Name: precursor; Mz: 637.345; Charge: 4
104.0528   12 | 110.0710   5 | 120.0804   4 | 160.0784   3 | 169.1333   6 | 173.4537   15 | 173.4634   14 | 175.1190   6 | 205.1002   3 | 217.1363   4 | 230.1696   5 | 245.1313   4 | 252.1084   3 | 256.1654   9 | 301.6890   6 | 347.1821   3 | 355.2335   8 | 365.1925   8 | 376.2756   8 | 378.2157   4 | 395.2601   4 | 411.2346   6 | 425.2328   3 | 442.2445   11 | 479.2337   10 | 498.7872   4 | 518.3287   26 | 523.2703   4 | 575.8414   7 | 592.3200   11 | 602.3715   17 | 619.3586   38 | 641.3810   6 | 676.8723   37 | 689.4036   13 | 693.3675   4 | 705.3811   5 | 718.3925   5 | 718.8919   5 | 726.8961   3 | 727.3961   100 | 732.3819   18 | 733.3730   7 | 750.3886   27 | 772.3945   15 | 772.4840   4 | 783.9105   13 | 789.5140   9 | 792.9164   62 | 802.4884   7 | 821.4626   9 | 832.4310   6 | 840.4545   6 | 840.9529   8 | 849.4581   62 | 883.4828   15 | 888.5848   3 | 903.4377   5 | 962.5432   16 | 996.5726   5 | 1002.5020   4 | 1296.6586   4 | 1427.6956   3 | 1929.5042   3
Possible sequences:
1. NLHNITGVLMTDSDFVSAVK[+229.1629]R [99%]
Mods: a TMT 6/10/11-plex tag on K20; Elemental formula: C108[13C]4H185N30[15N]O34S; Bond coverage: 15 of 20; From protein: A-kinase anchor protein 4 (AKAP4, Q5JQC9); Protein positions: 389-409; Observed mass: 2545.351 Da; Residues the ladder does not order: N1-H3, S17-K20
Interpreted peaks:
175.1190: y1
789.5140: y5
395.2601: y5 2+
888.5848: y6
518.3287: y7 2+
575.8414: y8 2+
619.3586: y9 2+
676.8723: y10 2+
727.3961: y11 2+
792.9164: y12 2+
365.1925: b3
479.2337: b4
592.3200: b5
693.3675: b6
750.3886: b7
849.4581: b8
425.2328: b8 2+
962.5432: b9
772.4840: y5-NH3
718.3925: y11-H2O 2+
783.9105: y12-H2O 2+
840.4545: y13-H2O 2+
840.9529: y13-NH3 2+
732.3819: b7-H2O
832.4310: b8-NH3
821.4626: a8
217.1363: internal-LM-CO
245.1313: internal-LM
252.1084: internal-HN
104.0528: imm M
110.0710: imm H
120.0804: imm F
230.1696: intact tag
718.8919: y11-H2O 2+ isotope

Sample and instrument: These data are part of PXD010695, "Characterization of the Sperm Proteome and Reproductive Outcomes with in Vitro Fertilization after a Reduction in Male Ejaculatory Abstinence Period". Taxon: Homo sapiens. Sample conditions: material: sperm from semen; clinical group: normal. Protein digestion was performed with trypsin. Precursors were fragmented using HCD; instrument: Orbitrap Fusion.